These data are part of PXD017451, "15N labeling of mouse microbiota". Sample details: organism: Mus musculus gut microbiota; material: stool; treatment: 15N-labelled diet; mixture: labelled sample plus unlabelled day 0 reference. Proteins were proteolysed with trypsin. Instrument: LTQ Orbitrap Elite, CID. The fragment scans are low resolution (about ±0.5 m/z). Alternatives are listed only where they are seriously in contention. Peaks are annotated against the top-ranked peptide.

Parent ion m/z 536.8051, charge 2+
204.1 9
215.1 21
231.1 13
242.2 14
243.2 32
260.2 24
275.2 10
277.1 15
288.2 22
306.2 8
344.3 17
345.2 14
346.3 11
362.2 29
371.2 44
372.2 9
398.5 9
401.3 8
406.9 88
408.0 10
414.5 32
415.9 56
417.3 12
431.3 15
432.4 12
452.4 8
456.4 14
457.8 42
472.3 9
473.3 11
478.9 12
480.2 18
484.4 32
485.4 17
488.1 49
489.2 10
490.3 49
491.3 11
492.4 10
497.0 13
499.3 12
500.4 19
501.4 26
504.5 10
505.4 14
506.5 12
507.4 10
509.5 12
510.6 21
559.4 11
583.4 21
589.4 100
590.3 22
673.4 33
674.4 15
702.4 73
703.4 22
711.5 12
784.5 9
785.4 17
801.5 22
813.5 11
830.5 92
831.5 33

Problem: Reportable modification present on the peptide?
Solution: No, nothing to report.

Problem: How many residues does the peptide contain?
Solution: Its length is 10 residues.

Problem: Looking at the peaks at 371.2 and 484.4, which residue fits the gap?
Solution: Peak-to-peak difference 113.2; matches leucine or isoleucine (L/I), residue mass 113.1.

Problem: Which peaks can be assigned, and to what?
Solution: {"275.2": "y3 +GAK", "362.2": "y4 +S", "490.3": "y5 +Q", "589.4": "y6 +V", "702.4": "y7 +I", "830.5": "y8 +Q", "415.9": "y8^2", "243.2": "b2 +LE", "371.2": "b3 +Q", "484.4": "b4 +I", "583.4": "b5 +V", "711.5": "b6 +Q", "472.3": "y5-H2O", "473.3": "y5-NH3", "813.5": "y8-NH3", "215.1": "a2", "456.4": "a4", "372.2": "b3 M+1", "491.3": "y5 M+1", "590.3": "y6 M+1", "703.4": "y7 M+1", "831.5": "y8 M+1"}

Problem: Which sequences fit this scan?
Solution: LEQIVQSGAK
ID confidence: 99%

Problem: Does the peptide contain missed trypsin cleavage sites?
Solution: Zero missed sites.

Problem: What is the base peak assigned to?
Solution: That peak, m/z 589.4, is y6: the last 6 residues (VQSGAK), charge 1+.

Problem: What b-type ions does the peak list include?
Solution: b2, b3, b4, b5 and b6.